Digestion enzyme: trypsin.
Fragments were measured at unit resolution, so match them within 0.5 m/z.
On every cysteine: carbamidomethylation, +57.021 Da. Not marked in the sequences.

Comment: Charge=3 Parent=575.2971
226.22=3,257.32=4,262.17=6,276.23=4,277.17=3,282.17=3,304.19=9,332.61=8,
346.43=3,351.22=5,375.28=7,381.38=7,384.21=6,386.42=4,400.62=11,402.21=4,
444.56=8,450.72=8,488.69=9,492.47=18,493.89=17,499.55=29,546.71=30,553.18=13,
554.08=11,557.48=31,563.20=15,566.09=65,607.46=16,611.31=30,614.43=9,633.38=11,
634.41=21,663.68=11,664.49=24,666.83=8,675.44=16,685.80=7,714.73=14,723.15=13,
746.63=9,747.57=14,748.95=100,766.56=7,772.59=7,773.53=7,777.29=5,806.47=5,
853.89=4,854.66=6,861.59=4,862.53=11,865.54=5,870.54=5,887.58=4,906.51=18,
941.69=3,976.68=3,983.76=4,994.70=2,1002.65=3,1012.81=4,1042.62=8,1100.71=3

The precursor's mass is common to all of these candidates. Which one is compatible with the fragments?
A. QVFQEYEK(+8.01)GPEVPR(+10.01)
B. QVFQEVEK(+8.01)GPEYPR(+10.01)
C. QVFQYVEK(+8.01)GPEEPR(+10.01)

QVFQEYEK(+8.01)GPEVPR(+10.01), option A. Matched b and y fragment ions: 12 for A, 6 for B and 5 for C.

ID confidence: confident
Assigned peaks: 282.17 = y2, 381.38 = y3, 607.46 = y5, 304.19 = y5++, 664.49 = y6, 332.61 = y6++, 400.62 = y7++, 546.71 = y9++, 611.31 = y10++, 675.44 = y11++, 748.95 = y12++, 375.28 = b3, 614.43 = b5-H2O, 777.29 = b6-H2O